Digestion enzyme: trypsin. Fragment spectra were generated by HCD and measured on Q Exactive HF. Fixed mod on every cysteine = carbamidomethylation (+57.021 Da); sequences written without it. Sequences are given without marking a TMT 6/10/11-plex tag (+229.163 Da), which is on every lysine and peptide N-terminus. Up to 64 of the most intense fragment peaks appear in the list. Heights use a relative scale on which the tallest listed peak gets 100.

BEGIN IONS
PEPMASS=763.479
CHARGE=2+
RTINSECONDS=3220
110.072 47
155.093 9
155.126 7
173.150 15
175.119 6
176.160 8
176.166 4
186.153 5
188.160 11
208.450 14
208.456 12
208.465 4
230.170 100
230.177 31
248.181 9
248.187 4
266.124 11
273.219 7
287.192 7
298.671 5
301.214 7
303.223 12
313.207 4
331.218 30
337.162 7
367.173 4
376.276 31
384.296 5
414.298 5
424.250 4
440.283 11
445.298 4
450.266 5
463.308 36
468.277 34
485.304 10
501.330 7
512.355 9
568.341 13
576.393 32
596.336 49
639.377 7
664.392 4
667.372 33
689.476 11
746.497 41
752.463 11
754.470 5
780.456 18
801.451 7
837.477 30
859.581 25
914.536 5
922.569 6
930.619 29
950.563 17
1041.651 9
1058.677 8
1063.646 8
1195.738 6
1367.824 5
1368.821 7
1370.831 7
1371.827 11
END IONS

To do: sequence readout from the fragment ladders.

The precursor at m/z 763.479, charge 2+, has a neutral mass of 1524.943 Da.

y ions, from the C-terminus, starting at water plus a proton (19.018):
y1 376.276: +357.258 = K(+229.16)
y2 463.308: +87.032 = S
y3 576.393: +113.085 = L/I
y4 689.476: +113.083 = L/I
y5 746.497: +57.021 = G
y6 859.581: +113.084 = L/I
y7 930.619: +71.038 = A
y8 1058.677: +128.058 = Q
y9 1195.738: +137.061 = H
From: last y ion; to: whole peptide (MH+); difference: 330.21 = T with the terminal +229.16

b series, read from the N-terminus, starting from a proton (1.007):
b1 331.218: +330.211 = T with the terminal +229.16
b2 468.277: +137.059 = H
b3 596.336: +128.059 = Q
b4 667.372: +71.036 = A
b5 780.456: +113.084 = L/I
b6 837.477: +57.021 = G
b7 950.563: +113.086 = L/I
b8 1063.646: +113.083 = L/I
The gap from the last b ion to the whole peptide (MH+, less water) is 444.29, which corresponds to a gap (could be K(+229.16) + S, in either order)

Matched peptide: THQALGILSK. Calculated mass: 1524.939 Da. Caveat: nothing in these steps tells L from I.

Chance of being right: 99%
Labelled peaks: 230.170 [whole tag] | 596.336 [b3] | 110.072 [H immonium] | 746.497 [y5] | 463.308 [y2] | 468.277 [b2] | 667.372 [b4] | 576.393 [y3] | 376.276 [y1] | 837.477 [b6] | 331.218 [b1] | 930.619 [y7] | 859.581 [y6] | 780.456 [b5] | 950.563 [b7] | 568.341 [a3] | 303.223 [a1] | 440.283 [a2] | 689.476 [y4] | 752.463 [a5] | 266.124 [internal HQ] | 1041.651 [y8-NH3] | 1058.677 [y8] | 1063.646 [b8] | 639.377 [a4] | 337.162 [internal HQA] | 922.569 [a7] | 1195.738 [y9] | 754.470 [parent-H2O 2+] | 450.266 [b2-H2O] | 445.298 [y2-H2O]